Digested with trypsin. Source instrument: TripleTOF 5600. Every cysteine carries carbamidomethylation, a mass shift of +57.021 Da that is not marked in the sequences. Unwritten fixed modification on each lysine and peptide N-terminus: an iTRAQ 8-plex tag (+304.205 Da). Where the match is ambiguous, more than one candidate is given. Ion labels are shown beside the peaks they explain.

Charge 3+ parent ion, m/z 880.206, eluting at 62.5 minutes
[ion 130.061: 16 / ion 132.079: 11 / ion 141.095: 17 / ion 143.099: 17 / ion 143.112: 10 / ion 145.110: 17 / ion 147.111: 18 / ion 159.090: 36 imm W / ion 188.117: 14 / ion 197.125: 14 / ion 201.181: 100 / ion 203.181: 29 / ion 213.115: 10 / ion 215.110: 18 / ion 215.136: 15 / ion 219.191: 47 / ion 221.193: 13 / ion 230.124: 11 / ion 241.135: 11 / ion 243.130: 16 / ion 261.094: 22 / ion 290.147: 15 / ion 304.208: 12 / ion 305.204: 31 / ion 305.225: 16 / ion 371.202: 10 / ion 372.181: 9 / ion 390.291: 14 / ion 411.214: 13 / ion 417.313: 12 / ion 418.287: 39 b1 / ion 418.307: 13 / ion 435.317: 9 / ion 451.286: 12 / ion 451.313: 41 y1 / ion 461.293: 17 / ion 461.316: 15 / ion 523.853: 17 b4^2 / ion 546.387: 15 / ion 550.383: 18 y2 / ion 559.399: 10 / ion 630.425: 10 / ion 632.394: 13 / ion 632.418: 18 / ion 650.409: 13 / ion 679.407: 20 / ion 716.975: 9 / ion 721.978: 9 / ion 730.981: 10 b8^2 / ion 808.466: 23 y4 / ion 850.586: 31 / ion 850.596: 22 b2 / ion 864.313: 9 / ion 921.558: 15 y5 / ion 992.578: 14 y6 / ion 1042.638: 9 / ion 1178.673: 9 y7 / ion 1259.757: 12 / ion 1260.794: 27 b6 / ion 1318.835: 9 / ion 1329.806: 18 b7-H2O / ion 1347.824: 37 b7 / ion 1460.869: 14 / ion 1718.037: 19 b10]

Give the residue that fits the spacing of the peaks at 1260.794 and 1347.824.
Gap of 87.030 observed, consistent with residue mass 87.032 for serine (S).

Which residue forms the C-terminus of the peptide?
It is lysine (K).

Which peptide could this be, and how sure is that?
IKPVVDSLWALEEVK [confident, 99%]

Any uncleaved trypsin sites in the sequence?
No, none.

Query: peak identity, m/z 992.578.
The peak at m/z 992.578 is the ion y6, which here means the last 6 residues (ALEEVK), charge 1+.

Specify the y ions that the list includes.
y1, y2, y4, y5, y6 and y7.

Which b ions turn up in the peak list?
b1, b2, b4, b6, b7, b8 and b10.